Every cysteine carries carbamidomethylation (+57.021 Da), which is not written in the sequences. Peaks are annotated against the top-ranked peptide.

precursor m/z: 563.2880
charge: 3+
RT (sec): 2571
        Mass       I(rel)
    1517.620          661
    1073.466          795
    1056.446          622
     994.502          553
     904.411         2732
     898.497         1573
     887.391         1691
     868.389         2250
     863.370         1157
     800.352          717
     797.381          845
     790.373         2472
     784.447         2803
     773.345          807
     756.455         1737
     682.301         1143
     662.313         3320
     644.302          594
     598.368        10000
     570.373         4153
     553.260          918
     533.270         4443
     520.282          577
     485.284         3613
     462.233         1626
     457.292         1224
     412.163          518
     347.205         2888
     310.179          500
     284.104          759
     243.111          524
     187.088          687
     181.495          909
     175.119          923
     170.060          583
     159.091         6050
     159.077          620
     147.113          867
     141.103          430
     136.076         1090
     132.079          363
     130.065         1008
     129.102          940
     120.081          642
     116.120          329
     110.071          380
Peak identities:
159.077  internal-AS
159.091  Imm-W
175.119  y1
243.111  internal-NQ
347.205  y3
457.292  a5
462.233  y4
485.284  b5
533.270  y5
570.373  a6
598.368  b6
644.302  y6-H2O
662.313  y6
756.455  a7
773.345  y7-NH3
784.447  b7
790.373  y7
887.391  y8-NH3
898.497  b8
904.411  y8
1073.466  y9-NH3
Sequence: RASGLLWNQEADTAR [99%]
Mods: none | Molecular formula: C71H114N24O24 | Calculated monoisotopic mass: 1686.8438 Da | Error: -1.0 ppm | Matched intensity: 74% | Protein: Uncharacterized protein (TGME49_309600, A0A125YR84) | Residues: 204-218 | Taxon: Toxoplasma gondii | Observed mass: 1686.842 Da | Residues the ladder does not order: R1-L5, T13-A14

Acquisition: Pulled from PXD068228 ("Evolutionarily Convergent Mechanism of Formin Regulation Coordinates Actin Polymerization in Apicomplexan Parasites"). Biological source: Toxoplasma gondii ME49. Sample conditions: strain: ME49; extract: in-gel tryptic digest. Digested with trypsin. Spectrometer: Orbitrap Eclipse.